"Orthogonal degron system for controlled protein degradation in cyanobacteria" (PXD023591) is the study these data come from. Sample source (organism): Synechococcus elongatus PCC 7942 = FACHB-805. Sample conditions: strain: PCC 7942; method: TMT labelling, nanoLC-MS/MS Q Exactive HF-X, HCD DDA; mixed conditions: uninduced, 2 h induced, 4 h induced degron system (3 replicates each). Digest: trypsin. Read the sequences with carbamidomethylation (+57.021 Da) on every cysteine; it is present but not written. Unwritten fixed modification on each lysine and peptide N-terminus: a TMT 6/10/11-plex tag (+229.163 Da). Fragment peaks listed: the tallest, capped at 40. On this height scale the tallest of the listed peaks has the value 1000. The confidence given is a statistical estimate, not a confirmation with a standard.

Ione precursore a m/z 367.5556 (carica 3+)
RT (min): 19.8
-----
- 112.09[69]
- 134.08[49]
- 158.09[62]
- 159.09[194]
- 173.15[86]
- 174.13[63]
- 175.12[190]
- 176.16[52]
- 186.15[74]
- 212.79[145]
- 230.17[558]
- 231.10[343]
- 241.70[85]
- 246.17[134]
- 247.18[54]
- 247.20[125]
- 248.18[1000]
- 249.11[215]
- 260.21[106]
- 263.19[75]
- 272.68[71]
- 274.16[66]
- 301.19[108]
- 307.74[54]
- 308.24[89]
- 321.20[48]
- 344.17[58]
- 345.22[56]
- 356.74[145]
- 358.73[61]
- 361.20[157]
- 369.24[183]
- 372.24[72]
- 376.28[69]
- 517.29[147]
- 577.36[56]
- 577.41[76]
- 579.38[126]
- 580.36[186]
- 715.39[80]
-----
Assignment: RPTGVWR [0.99]
Elemental formula: C47[13C]4H82N15[15N]O11 | Monoisotopic mass: 1099.6454 Da | Backbone bonds with an ion: 5 of 6 | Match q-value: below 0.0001 | Organism: Synechococcus elongatus | Measured neutral mass: 1099.645 Da | Order not fixed by the main ion series: P2-T3
Peak labels:
imm(R-NH3)	112.09
y1-NH3	158.09
imm(W)	159.09
y1	175.12
intact tag	230.17
b4++	321.20
y2-NH3	344.17
y2	361.20
y4	517.29
y6	715.39